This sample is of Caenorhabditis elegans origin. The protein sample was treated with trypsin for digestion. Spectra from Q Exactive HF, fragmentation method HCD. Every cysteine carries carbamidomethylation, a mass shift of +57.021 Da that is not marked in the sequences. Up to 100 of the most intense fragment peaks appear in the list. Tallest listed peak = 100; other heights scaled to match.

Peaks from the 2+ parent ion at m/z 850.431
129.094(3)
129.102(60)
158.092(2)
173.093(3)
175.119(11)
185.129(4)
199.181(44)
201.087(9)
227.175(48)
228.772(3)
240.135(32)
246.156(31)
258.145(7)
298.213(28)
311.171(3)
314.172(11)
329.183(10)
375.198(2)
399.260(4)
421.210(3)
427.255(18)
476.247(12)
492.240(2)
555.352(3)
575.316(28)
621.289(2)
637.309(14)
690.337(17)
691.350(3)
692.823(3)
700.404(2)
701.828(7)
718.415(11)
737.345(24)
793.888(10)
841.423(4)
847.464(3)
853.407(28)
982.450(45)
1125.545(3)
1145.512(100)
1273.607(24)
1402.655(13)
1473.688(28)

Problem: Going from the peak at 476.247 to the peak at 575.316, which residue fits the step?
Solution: They sit 99.069 apart, and that matches valine (V) (residue mass 99.068).

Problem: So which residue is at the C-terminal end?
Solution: R = arginine.

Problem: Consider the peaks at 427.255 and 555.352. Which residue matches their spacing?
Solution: Difference 128.097, in line with lysine (K) (residue mass 128.095).

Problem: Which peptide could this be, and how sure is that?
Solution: ILAEKYEYDVTEAR
Confidence: confident

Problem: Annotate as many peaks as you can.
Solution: 175.119 -> y1, 246.156 -> y2, 375.198 -> y3, 476.247 -> y4, 575.316 -> y5, 690.337 -> y6, 853.407 -> y7, 982.450 -> y8, 1145.512 -> y9, 1273.607 -> y10, 637.309 -> y10(2+), 1402.655 -> y11, 701.828 -> y11(2+), 1473.688 -> y12, 737.345 -> y12(2+), 793.888 -> y13(2+), 227.175 -> b2, 298.213 -> b3, 427.255 -> b4, 555.352 -> b5, 718.415 -> b6, 847.464 -> b7, 1125.545 -> b9, 158.092 -> y1-NH3, 692.823 -> y11-H2O(2+), 700.404 -> b6-H2O, 199.181 -> a2, 399.260 -> a4, 841.423 -> precursor-H2O(2+), 173.093 -> int AE-CO, 185.129 -> int LA, 201.087 -> int AE, 240.135 -> int EK-H2O, 258.145 -> int EK, 311.171 -> int AEK-H2O, 314.172 -> int LAE, 329.183 -> int AEK, 421.210 -> int EKY

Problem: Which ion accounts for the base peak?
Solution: The m/z 1145.512 peak is y9, meaning the last 9 residues (YEYDVTEAR), charge 1+.

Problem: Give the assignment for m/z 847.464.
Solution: The ion at m/z 847.464 is b7, corresponding to the first 7 residues (ILAEKYE), charge 1+.

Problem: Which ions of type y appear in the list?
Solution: y1, y2, y3, y4, y5, y6, y7, y8, y9, y10, y11, y12 and y13.

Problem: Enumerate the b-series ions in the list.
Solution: b2, b3, b4, b5, b6, b7 and b9.